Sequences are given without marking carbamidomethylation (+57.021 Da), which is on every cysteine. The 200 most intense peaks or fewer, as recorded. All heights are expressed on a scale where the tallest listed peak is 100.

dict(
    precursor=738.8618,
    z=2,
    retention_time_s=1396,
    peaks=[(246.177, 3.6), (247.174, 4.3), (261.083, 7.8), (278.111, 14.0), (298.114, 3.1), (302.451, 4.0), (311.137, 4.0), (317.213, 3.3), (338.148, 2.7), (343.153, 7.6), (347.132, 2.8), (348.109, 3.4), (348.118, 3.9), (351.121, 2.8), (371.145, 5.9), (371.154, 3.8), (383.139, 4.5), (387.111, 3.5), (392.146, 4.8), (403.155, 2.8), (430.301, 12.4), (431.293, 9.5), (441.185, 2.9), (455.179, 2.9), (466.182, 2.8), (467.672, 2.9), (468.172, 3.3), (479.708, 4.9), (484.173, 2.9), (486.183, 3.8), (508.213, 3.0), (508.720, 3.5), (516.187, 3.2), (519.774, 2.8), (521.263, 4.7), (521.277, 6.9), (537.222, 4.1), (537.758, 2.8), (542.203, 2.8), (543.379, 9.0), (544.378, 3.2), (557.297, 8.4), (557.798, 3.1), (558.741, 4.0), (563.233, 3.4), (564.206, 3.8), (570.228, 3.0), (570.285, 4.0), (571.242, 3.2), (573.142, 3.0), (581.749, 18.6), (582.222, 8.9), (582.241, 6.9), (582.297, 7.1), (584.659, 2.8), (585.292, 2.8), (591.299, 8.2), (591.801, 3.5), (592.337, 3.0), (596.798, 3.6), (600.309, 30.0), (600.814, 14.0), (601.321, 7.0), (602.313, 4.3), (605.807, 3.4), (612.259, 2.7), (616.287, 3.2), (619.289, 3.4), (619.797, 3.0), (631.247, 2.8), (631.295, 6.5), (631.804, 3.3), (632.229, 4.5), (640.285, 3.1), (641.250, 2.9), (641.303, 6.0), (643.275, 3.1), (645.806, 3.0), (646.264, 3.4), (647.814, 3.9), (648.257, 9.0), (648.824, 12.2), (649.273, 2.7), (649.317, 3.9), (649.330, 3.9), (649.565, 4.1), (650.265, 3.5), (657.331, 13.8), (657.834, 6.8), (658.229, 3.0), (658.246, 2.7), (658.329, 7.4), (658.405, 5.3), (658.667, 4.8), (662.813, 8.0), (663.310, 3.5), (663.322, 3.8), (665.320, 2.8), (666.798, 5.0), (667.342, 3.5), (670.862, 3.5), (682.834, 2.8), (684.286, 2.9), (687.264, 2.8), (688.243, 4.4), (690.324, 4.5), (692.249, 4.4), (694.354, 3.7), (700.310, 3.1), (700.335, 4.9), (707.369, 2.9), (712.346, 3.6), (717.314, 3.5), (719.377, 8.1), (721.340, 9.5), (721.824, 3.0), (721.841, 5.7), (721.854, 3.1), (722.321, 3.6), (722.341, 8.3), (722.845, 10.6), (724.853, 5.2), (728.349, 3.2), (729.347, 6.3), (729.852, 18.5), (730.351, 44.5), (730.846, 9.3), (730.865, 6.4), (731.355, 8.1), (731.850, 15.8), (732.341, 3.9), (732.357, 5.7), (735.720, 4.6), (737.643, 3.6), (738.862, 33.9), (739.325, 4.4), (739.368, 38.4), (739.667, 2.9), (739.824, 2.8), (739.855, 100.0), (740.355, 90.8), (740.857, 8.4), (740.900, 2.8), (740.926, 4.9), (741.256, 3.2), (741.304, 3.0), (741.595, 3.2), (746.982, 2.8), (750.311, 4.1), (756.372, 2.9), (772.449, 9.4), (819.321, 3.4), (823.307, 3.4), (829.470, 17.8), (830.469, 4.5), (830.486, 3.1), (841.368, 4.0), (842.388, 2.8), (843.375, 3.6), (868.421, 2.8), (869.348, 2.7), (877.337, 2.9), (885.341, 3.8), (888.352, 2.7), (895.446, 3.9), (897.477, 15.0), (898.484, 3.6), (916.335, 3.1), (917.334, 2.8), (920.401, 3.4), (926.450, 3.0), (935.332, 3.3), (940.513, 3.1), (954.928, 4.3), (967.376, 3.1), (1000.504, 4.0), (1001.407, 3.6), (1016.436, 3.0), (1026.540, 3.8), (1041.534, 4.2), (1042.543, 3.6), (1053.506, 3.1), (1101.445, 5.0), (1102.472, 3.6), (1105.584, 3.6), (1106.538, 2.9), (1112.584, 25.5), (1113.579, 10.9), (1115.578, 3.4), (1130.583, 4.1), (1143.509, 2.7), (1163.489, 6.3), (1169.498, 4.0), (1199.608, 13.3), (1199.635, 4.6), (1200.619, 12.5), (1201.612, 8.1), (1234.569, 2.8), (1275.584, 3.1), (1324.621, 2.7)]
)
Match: YNSATE[-18.0106]GNDIALVK
How sure: more likely than not
Next best: YNSAT[-18.0106]EGNDIALVK (less likely)
These differ only in where the modification sits.
Neutral mass: 1475.709 Da
What each peak is, assuming the first:
246.18 → y(2)
261.08 → b(2)-NH3
278.11 → b(2)
347.13 → b(3)-H2O
348.12 → b(3)-NH3
371.15 → internal SATE[-18.0106]
430.30 → y(4)
521.28 → y(10)^2+
537.22 → b(5)
543.38 → y(5)
544.38 → y(5) isotope
591.30 → y(12)-H2O^2+
591.80 → y(12)-H2O^2+ isotope
600.31 → y(12)^2+
600.81 → y(12)^2+ isotope
601.32 → y(12)^2+ 2nd isotope
648.26 → b(6)
648.82 → y(13)-NH3^2+
649.33 → y(13)-NH3^2+ isotope
657.33 → y(13)^2+
657.83 → y(13)^2+ isotope
658.41 → y(6)
687.26 → b(7)-H2O
688.24 → b(7)-NH3
729.85 → p-H2O^2+
730.35 → p-NH3^2+
730.85 → p-NH3^2+ isotope
731.36 → p-NH3^2+ 2nd isotope
738.86 → p^2+
739.37 → p^2+ isotope
772.45 → y(7)
819.32 → b(8)
829.47 → y(8)
830.47 → y(8) isotope
916.34 → b(9)-H2O
917.33 → b(9)-H2O isotope
940.51 → y(9)
1041.53 → y(10)
1042.54 → y(10) isotope
1101.45 → b(11)-NH3
1112.58 → y(11)
1113.58 → y(11) isotope
1199.61 → y(12)
1200.62 → y(12) isotope
1201.61 → y(12) 2nd isotope

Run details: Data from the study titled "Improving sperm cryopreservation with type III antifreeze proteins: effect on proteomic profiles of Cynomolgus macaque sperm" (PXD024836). Sample details: organism: Macaca fascicularis; material: sperm. The peptides result from digestion with trypsin. Instrument of acquisition: timsTOF Pro.